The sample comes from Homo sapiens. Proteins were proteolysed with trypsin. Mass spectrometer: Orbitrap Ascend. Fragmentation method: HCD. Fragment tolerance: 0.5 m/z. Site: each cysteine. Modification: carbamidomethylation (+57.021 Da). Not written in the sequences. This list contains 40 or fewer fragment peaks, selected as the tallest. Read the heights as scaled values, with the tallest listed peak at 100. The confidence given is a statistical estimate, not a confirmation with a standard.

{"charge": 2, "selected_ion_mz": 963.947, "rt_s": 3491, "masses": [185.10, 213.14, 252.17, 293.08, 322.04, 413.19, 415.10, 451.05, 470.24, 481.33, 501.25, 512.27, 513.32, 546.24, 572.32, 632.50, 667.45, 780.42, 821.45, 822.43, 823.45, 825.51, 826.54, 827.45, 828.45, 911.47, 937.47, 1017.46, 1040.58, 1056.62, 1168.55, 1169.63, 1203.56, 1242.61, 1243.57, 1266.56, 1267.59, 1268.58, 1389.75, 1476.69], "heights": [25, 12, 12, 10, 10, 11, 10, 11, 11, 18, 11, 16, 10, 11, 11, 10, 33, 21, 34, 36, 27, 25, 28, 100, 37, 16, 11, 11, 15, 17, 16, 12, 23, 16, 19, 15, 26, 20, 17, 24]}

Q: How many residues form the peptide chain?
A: 18 amino acid residues.

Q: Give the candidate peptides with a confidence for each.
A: TGYESGEYEMLGEGLGVK(+8) (confident, 99%)

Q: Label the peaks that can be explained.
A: 481.33 y5 | 667.45 y7 | 780.42 y8 | 911.47 y9 | 1040.58 y10 | 1203.56 y11 | 1389.75 y13 | 1476.69 y14 | 322.04 b3 | 451.05 b4

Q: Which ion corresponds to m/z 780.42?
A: What appears at m/z 780.42 is y8, namely the last 8 residues (LGEGLGVK), charge 1+.

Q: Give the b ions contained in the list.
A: b3 and b4.

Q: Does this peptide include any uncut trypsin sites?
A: No missed sites.